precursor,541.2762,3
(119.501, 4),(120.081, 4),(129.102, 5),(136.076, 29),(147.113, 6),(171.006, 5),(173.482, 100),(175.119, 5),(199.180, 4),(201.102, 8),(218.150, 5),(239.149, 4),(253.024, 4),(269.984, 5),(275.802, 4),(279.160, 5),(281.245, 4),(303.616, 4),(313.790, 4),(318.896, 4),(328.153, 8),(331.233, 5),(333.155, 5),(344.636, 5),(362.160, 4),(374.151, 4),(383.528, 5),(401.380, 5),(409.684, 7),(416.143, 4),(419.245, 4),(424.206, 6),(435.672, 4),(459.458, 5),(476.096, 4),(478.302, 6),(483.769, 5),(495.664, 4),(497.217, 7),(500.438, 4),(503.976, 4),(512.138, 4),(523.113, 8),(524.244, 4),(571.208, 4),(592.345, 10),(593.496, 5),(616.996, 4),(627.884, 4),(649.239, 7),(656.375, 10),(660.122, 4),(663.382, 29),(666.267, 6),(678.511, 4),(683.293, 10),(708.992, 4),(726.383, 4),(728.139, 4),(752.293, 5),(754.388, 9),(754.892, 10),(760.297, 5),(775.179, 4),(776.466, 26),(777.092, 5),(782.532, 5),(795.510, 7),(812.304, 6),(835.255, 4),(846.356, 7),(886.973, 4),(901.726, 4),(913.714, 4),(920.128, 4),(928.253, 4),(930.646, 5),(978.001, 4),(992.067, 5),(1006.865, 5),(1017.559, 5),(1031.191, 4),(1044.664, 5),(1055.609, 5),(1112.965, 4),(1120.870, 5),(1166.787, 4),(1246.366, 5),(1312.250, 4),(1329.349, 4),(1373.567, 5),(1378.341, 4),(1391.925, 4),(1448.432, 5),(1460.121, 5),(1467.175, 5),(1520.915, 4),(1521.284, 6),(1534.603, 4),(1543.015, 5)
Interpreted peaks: 147.11 y1, 218.15 y2, 331.23 y3, 478.30 y4, 592.35 y5, 663.38 y6, 776.47 y7, 754.39 y14(2+), 683.29 b7, 846.36 b8, 129.10 y1-H2O, 666.27 b7-NH3, 333.16 int. ANF, 120.08 immonium F, 136.08 immonium Y, 754.89 y14(2+) isotope
Suggested sequence: NGGAHM(+15.99)VYLANFLAK
Confidence: almost certain, 99%
Chemical formula: C73H112N20O20S
Error: -0.9 ppm
Share of listed intensity explained: 25%
Backbone bonds with an ion: 9 of 14
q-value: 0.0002
Measured neutral mass: 1620.807 Da
Order not shown by the fragments: G2-V7

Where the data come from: Derived from Chlamydomonas reinhardtii. Conditions of this sample: material: soluble secretome of mating gametes; extract: SDS-PAGE gel slice, tryptic digest. Digestion protease: trypsin. Tandem mass spectra were obtained on Orbitrap Fusion by means of HCD fragmentation.